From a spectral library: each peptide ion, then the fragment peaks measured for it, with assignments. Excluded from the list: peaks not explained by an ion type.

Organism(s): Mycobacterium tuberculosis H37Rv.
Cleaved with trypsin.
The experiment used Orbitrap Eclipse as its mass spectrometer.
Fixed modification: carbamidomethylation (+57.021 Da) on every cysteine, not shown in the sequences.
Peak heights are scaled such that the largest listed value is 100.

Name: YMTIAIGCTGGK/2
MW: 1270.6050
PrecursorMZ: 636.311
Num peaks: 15
129.102 11 y1-H2O
136.075 43 imm(Y)
147.112 11 y1
267.116 53 a2
295.111 24 b2
362.202 12 y4
378.148 30 b3-H2O
396.159 17 b3
522.237 13 y5
579.257 69 y6
692.341 34 y7
693.361 10 b6
763.376 100 y8
876.457 39 y9
977.508 57 y10
Probability: 99%